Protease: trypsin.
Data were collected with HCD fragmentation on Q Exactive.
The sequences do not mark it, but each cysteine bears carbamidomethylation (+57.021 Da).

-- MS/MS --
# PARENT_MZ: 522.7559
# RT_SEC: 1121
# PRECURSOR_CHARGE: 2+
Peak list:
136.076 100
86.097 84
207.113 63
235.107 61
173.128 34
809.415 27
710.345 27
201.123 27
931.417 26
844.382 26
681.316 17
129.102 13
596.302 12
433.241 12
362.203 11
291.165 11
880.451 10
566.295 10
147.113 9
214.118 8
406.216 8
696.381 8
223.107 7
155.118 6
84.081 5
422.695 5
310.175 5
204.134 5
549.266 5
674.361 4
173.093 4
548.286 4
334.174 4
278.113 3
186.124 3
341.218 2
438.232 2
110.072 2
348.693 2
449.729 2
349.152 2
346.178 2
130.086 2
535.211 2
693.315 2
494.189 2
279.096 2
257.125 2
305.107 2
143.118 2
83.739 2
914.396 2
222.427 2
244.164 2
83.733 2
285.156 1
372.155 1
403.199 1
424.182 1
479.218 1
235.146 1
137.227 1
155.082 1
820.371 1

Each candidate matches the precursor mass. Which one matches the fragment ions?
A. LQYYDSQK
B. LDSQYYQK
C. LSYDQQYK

Option C. Matched fragment ions of the b and y series: 3 for A, 3 for B and 10 for C.

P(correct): 99%
Fragment assignments: 147.113 y1+; 310.175 y2+; 438.232 y3+; 566.295 y4+; 681.316 y5+; 844.382 y6+; 422.695 y6++; 931.417 y7+; 201.123 b2+; 479.218 b4+; 129.102 y1-H2O+; 130.086 y1-NH3+; 549.266 y4-NH3+; 914.396 y7-NH3+; 346.178 b3-H2O+; 173.128 a2+; 257.125 int. QQ; 279.096 int. YD; 494.189 int. SYDQ; 535.211 int. YDQQ; 84.081 imm. K-NH3; 86.097 imm. L/I; 136.076 imm. Y
Further peaks fit a co-eluting peptide: YAVNYAASGK (2+, m/z 522.26): 204.134 y2+; 235.107 b2+; 291.165 y3+; 334.174 b3+; 362.203 y4+; 433.241 y5+; 596.302 y6+; 710.345 y7+; 809.415 y8+; 880.451 y9+